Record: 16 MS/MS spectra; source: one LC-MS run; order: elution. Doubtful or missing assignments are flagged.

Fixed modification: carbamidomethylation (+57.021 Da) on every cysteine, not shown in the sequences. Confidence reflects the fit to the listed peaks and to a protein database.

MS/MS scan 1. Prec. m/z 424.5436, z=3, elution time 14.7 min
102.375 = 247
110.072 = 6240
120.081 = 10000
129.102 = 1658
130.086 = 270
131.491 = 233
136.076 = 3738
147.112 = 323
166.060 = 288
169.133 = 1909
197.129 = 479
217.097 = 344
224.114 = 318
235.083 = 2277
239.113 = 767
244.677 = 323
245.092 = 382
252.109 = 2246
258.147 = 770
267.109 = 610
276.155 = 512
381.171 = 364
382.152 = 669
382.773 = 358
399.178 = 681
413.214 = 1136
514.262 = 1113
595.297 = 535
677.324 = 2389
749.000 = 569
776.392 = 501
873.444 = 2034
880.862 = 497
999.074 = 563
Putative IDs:
- FNHPVYTHEK [almost certain, 99%]
Protein's organism: Acanthamoeba castellanii; Measured neutral mass: 1270.609 Da
Peak labels: y1 = 147.112 | y2 = 276.155 | y3 = 413.214 | y4 = 514.262 | y5 = 677.324 | y6 = 776.392 | y7 = 873.444 | b3 = 399.178 | b5 = 595.297 | y1-H2O = 129.102 | y1-NH3 = 130.086 | y2-H2O = 258.147 | b2-NH3 = 245.092 | b3-H2O = 381.171 | b3-NH3 = 382.152 | internal PV-CO = 169.133 | internal PV = 197.129 | internal NH-CO = 224.114 | internal TH = 239.113 | internal NH = 252.109 | internal HE = 267.109 | Imm-H = 110.072 | Imm-F = 120.081 | Imm-Y = 136.076

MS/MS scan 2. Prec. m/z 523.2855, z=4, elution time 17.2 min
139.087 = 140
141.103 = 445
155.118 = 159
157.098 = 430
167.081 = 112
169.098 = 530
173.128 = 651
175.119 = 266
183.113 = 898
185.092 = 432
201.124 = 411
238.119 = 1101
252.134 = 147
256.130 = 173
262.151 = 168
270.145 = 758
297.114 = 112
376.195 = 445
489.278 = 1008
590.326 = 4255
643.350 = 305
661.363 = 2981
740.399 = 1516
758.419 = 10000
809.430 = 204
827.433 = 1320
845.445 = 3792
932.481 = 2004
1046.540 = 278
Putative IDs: no reliable match
Measured neutral mass: 2089.113 Da

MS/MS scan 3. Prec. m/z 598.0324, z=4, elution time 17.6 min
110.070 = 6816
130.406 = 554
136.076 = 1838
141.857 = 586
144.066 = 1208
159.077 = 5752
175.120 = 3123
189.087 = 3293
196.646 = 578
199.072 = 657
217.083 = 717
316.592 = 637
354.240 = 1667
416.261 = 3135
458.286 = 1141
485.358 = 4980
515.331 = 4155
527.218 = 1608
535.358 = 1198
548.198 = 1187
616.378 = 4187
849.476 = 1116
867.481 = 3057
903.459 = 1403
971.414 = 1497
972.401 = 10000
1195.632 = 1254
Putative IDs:
- DTDCNGHGTHVAGTVGGHTVGIAR [highly likely, 90%]
Protein's organism: Acanthamoeba castellanii; Measured neutral mass: 2388.100 Da
Peak labels: y1 = 175.120 | y4 = 416.261 | y5 = 515.331 | y6 = 616.378 | y9 = 867.481 | b2 = 217.083 | b10^2 = 548.198 | b16^3 = 527.218 | y9-H2O = 849.476 | b2-H2O = 199.072 | a2 = 189.087 | internal GT = 159.077 | Imm-H = 110.070

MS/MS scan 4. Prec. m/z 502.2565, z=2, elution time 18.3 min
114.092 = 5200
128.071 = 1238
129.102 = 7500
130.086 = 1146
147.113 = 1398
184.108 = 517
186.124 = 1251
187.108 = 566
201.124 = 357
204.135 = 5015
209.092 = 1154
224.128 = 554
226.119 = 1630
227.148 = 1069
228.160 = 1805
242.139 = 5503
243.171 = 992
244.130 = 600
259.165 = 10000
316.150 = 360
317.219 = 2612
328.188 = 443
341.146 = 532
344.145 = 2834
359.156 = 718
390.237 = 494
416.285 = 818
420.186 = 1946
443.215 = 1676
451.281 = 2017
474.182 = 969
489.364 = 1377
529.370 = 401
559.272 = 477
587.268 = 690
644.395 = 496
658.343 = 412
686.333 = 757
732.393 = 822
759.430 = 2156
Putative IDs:
- GDVNDISVGK [highly likely, 90%]
Protein's organism: Acanthamoeba castellanii; Measured neutral mass: 1002.498 Da
Peak labels: y1 = 147.113 | y2 = 204.135 | y4 = 390.237 | y7 = 732.393 | y1-H2O = 129.102 | y1-NH3 = 130.086 | y2-H2O = 186.124 | y2-NH3 = 187.108 | a3 = 244.130

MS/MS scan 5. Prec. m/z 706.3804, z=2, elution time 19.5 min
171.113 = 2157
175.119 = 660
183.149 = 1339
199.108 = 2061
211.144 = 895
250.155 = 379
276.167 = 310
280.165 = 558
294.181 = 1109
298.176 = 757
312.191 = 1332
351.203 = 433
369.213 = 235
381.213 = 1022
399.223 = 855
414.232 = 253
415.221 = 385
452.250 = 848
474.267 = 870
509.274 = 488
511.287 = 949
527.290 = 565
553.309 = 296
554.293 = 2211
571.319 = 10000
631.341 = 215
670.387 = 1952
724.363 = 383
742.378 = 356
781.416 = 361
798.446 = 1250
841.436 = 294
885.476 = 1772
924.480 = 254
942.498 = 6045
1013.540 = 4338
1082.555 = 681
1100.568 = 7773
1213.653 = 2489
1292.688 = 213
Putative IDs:
- TPLSAGSQVPPTTR [almost certain, 99%]
Protein's organism: Acanthamoeba castellanii; Measured neutral mass: 1410.746 Da
Peak labels: y1 = 175.119 | y2 = 276.167 | y4 = 474.267 | y5 = 571.319 | y6 = 670.387 | y7 = 798.446 | y8 = 885.476 | y9 = 942.498 | y10 = 1013.540 | y11 = 1100.568 | y12 = 1213.653 | b2 = 199.108 | b3 = 312.191 | b4 = 399.223 | b8 = 742.378 | b9 = 841.436 | y5-H2O = 553.309 | y5-NH3 = 554.293 | y7-NH3 = 781.416 | y9-H2O = 924.480 | y11-H2O = 1082.555 | y13-H2O = 1292.688 | b3-H2O = 294.181 | b4-H2O = 381.213 | b5-H2O = 452.250 | b6-H2O = 509.274 | b8-H2O = 724.363 | a2 = 171.113 | internal PL-CO = 183.149 | internal PL = 211.144 | internal PLS-H2O = 280.165 | internal PLS = 298.176 | internal PLSA = 369.213

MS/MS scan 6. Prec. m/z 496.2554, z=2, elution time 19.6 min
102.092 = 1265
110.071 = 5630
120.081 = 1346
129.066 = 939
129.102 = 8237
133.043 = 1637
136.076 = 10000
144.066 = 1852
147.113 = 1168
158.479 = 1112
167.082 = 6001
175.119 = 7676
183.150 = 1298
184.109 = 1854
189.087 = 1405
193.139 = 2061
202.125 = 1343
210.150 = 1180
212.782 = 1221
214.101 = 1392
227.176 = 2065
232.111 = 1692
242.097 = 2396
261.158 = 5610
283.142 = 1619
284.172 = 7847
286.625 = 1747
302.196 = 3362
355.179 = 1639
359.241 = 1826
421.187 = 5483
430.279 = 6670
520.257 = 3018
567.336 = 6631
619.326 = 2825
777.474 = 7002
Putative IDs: unassigned
Measured neutral mass: 990.496 Da

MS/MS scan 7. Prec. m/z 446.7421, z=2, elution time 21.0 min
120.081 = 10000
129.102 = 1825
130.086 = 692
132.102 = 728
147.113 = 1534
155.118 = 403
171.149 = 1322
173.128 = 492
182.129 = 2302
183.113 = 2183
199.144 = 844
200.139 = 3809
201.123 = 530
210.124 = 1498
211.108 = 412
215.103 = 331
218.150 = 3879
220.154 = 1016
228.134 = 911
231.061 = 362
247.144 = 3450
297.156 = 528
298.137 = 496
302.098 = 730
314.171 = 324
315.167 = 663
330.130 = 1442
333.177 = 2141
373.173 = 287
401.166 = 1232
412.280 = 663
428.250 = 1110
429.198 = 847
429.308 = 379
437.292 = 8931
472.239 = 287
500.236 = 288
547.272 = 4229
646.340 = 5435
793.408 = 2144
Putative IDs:
- VFVVDDAK [highly likely, 95%]
Protein's organism: Acanthamoeba castellanii; Measured neutral mass: 891.470 Da
Peak labels: y1 = 147.113 | y2 = 218.150 | y3 = 333.177 | y5 = 547.272 | y6 = 646.340 | y7 = 793.408 | b2 = 247.144 | y1-H2O = 129.102 | y1-NH3 = 130.086 | y2-H2O = 200.139 | y2-NH3 = 201.123 | y3-H2O = 315.167 | internal VV-CO = 171.149 | internal VV = 199.144 | internal VD = 215.103 | internal DD = 231.061 | internal DDA = 302.098 | internal VVD = 314.171 | internal VDD = 330.130 | internal VDDA = 401.166 | internal VVDD = 429.198 | Imm-F = 120.081

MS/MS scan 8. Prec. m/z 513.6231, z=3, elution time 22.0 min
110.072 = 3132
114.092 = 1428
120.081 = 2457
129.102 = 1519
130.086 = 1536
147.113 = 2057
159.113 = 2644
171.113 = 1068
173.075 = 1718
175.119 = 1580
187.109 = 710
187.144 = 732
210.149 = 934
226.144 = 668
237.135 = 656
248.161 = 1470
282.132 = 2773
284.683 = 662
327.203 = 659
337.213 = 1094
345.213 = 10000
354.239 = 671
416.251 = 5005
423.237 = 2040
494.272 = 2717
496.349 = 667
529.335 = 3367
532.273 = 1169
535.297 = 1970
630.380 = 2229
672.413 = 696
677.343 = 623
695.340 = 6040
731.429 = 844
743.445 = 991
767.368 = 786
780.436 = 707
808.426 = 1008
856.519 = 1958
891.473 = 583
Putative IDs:
- SVVHASGGLTTLAPTK [almost certain, 99%]
Protein's organism: Acanthamoeba castellanii; Measured neutral mass: 1537.847 Da
Peak labels: y1 = 147.113 | y2 = 248.161 | y3 = 345.213 | y4 = 416.251 | y5 = 529.335 | y6 = 630.380 | y7 = 731.429 | b2 = 187.109 | b4 = 423.237 | b5 = 494.272 | b8 = 695.340 | b9 = 808.426 | y1-H2O = 129.102 | y1-NH3 = 130.086 | y3-H2O = 327.203 | b8-H2O = 677.343 | b10-H2O = 891.473 | a2 = 159.113 | a9 = 780.436 | internal GL = 171.113 | internal VH = 237.135 | Imm-H = 110.072

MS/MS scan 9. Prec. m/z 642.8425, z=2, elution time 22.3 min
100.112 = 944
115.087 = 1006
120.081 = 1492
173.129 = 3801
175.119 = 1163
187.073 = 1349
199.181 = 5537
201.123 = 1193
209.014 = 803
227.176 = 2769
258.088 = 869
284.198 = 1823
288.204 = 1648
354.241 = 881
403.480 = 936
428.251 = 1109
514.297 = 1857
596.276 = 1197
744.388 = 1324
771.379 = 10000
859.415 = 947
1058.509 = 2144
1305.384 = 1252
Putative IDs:
- LLGAADSPDQGLK [highly likely, 90%]
Protein's organism: Acanthamoeba castellanii; Measured neutral mass: 1283.670 Da
Peak labels: y7 = 744.388 | y8 = 859.415 | y11 = 1058.509 | b2 = 227.176 | b3 = 284.198 | y4-NH3 = 428.251 | a2 = 199.181

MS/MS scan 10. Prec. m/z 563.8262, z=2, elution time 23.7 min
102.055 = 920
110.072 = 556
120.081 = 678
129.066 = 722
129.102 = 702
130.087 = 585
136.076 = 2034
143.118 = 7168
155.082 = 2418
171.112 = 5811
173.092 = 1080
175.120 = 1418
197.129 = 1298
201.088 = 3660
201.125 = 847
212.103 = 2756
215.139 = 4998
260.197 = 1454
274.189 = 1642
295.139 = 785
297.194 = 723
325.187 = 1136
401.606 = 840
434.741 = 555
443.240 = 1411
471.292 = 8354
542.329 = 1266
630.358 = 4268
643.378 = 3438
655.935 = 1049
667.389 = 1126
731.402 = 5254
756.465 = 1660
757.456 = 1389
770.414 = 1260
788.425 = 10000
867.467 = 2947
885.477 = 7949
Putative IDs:
- AVAELTAPNIK [highly likely, 95%]
Protein's organism: Acanthamoeba castellanii; Measured neutral mass: 1125.638 Da
Peak labels: y2 = 260.197 | y4 = 471.292 | y5 = 542.329 | y6 = 643.378 | y7 = 756.465 | b2 = 171.112 | b9 = 867.467 | y1-H2O = 129.102 | y1-NH3 = 130.087 | y8-NH3^2 = 434.741 | a2 = 143.118 | internal PNI = 325.187 | Imm-E = 102.055

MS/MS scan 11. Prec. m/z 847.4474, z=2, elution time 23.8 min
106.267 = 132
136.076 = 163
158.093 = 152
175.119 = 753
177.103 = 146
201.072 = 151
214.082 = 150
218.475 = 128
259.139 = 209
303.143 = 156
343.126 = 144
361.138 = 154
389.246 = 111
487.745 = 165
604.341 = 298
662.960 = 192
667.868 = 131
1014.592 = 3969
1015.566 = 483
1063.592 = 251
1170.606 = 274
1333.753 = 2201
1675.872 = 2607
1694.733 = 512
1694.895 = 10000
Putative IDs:
- GSSEYRPTLVSQITR [highly likely, 90%]
Protein's organism: Acanthamoeba castellanii; Measured neutral mass: 1692.880 Da
Peak labels: y1 = 175.119 | y3 = 389.246 | y5 = 604.341 | y9 = 1014.592 | y11 = 1333.753 | b4 = 361.138 | y1-NH3 = 158.093 | y2-NH3 = 259.139 | b3-H2O = 214.082 | b4-H2O = 343.126 | Imm-Y = 136.076

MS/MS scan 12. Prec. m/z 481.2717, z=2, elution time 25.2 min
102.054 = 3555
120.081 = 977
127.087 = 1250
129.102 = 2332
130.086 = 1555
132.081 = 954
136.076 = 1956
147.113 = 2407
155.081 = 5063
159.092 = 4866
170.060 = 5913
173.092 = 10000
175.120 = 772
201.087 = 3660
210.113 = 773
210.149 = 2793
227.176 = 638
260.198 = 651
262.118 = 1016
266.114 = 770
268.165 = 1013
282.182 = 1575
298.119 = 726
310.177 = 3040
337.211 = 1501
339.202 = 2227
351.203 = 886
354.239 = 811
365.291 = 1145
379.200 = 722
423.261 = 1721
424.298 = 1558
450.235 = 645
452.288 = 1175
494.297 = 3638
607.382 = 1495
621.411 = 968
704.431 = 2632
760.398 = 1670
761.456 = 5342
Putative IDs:
- AEGPLALYK [almost certain, 99%]
Protein's organism: Acanthamoeba castellanii; Measured neutral mass: 960.529 Da
Peak labels: y1 = 147.113 | y2 = 310.177 | y3 = 423.261 | y4 = 494.297 | y5 = 607.382 | y6 = 704.431 | y7 = 761.456 | b2 = 201.087 | y1-H2O = 129.102 | y1-NH3 = 130.086 | b5-H2O = 450.235 | a2 = 173.092 | internal GP-CO = 127.087 | internal GP = 155.081 | internal GPL = 268.165 | internal PLA = 282.182 | internal GPLA = 339.202 | Imm-E = 102.054 | Imm-Y = 136.076

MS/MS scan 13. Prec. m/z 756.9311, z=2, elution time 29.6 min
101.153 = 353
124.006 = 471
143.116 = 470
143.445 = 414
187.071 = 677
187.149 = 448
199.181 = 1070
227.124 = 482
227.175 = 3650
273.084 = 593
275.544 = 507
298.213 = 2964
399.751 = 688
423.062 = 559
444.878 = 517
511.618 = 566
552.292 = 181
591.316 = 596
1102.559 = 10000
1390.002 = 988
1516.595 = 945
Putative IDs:
- IIAIPPQLGYGASGR [about even, 60%]
Measured neutral mass: 1511.848 Da
Peak labels: y11 = 1102.559 | b2 = 227.175 | b3 = 298.213 | a2 = 199.181

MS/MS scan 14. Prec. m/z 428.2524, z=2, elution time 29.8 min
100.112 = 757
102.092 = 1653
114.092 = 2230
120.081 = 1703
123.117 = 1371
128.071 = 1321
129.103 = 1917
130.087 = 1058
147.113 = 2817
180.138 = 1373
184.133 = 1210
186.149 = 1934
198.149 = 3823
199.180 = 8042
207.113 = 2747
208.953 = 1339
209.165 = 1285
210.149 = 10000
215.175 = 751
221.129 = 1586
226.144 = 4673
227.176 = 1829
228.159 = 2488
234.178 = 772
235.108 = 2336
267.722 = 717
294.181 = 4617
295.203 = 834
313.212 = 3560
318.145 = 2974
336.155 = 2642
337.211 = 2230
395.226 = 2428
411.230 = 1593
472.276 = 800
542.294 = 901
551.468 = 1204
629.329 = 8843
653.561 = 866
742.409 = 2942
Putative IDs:
- IISFTFK [highly likely, 95%]
Protein's organism: Acanthamoeba castellanii; Measured neutral mass: 854.490 Da
Peak labels: y1 = 147.113 | y2 = 294.181 | y3 = 395.226 | y4 = 542.294 | y5 = 629.329 | y6 = 742.409 | b2 = 227.176 | y1-H2O = 129.103 | y1-NH3 = 130.087 | b2-H2O = 209.165 | a2 = 199.180 | internal SFT-H2O = 318.145 | internal SFT = 336.155 | Imm-F = 120.081

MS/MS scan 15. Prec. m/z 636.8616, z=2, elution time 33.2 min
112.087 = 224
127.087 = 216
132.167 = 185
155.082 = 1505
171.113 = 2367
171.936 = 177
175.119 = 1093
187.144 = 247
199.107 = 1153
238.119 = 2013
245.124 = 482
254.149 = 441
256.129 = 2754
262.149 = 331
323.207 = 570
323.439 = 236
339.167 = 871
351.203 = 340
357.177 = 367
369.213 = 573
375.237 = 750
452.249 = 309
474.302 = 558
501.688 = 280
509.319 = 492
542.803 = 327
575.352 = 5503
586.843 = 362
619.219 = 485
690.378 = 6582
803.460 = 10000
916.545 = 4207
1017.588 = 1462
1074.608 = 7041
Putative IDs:
- TPGTLLDTVLSR [almost certain, 99%]
Measured neutral mass: 1271.709 Da
Peak labels: y1 = 175.119 | y2 = 262.149 | y3 = 375.237 | y4 = 474.302 | y5 = 575.352 | y6 = 690.378 | y7 = 803.460 | y8 = 916.545 | y9 = 1017.588 | y10 = 1074.608 | b2 = 199.107 | b3 = 256.129 | b4 = 357.177 | y2-NH3 = 245.124 | b3-H2O = 238.119 | b4-H2O = 339.167 | b5-H2O = 452.249 | a2 = 171.113 | internal PG-CO = 127.087 | internal PG = 155.082 | internal PGTL = 369.213 | Imm-R-NH3 = 112.087

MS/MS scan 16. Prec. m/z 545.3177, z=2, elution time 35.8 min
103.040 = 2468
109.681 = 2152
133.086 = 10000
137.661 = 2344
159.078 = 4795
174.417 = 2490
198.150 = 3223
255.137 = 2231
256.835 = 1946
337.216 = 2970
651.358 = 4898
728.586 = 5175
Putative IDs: no peptide assigned
Measured neutral mass: 1088.621 Da

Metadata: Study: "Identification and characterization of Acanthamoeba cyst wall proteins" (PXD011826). The sample analysed here came from Acanthamoeba castellanii str. Neff. Recorded for this sample: strain: Neff; material: purified mature cyst walls. The peptides come from proteins digested with trypsin.